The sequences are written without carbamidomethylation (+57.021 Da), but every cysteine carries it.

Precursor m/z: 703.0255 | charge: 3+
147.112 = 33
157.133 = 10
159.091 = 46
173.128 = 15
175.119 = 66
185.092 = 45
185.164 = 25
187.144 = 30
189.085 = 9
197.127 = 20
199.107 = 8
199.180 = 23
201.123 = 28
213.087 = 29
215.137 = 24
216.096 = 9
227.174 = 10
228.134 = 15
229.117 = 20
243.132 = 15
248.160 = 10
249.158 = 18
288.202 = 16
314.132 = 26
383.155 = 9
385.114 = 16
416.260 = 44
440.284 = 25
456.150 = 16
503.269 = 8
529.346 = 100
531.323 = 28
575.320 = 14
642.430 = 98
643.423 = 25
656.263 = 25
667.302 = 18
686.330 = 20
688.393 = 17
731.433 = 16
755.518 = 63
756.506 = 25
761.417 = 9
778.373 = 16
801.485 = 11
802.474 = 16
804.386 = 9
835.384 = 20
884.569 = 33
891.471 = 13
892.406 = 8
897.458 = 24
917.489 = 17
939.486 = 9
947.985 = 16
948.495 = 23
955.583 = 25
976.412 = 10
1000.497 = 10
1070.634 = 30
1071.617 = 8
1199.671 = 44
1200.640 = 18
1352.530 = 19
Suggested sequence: DPTSESYKEDAELLLQIR (confidence 99%)
Theoretical neutral mass: 2106.0481 Da
Precursor mass error: +3.1 ppm
Share of listed intensity explained: 54%
Bonds covered: 12 of 17
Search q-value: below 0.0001
Order taken from the database: D1-P2, S4-K8
Annotation: y1 175.119, a2 185.092, internal TS 189.085, internal PT 199.107, internal LL-CO 199.180, b2 213.087, internal EL-CO 215.137, internal LL 227.174, internal EL 243.132, y2 288.202, b3 314.132, b4-H2O 383.155, y3 416.260, y4 529.346, y5 642.430, y6 755.518, y7 884.569, y15^2 897.458, y16-NH3^2 939.486, y16^2 947.985, y16^2 isotope 948.495, y8 955.583, y9 1070.634, y10 1199.671, b12 1352.530

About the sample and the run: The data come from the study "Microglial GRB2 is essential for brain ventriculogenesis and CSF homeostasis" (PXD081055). Derived from Mus musculus. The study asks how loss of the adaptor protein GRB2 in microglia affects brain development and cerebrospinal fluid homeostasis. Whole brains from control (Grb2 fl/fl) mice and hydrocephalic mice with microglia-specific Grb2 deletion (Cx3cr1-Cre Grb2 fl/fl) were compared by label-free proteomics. The sample: material: whole brain; genotype: microglia-specific Grb2 knockout (Cx3cr1-Cre Grb2 fl/fl); health: hydrocephalus. The sample was digested using trypsin. Fragment spectra were generated by HCD and measured on Q Exactive Plus.